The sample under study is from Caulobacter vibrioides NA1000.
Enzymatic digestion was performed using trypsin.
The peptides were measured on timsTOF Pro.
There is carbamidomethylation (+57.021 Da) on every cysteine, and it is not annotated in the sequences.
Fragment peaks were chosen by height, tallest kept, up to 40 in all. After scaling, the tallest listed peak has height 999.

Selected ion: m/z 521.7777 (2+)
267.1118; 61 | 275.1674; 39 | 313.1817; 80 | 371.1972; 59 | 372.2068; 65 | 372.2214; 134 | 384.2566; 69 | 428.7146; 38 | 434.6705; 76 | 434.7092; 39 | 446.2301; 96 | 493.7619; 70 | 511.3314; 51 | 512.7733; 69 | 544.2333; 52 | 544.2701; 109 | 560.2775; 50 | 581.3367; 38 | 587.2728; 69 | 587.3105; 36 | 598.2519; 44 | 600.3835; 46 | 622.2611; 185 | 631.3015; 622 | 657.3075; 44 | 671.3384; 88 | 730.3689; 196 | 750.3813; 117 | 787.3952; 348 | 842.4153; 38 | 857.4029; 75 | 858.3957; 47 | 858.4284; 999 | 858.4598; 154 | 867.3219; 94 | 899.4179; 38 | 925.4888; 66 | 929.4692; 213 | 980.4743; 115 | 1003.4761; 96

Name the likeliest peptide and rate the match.
LAAGVSGDGAPK
Confidence in the match: almost certain, 99%

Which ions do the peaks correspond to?
313.1817	b4
372.2214	y4
512.7733	p-H2O^2
544.2701	y6
631.3015	y7
671.3384	b8
730.3689	y8
787.3952	y9
858.4284	y10
929.4692	y11

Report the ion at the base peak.
Peak at m/z 858.4284, assigned y10: the last 10 residues (AGVSGDGAPK), charge 1+.

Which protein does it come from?
ATP synthase gamma chain (atpG, B8H5I1), residues 56 to 67.

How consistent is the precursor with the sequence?
The theoretical m/z is 521.7800, which gives an error of -4.4 ppm.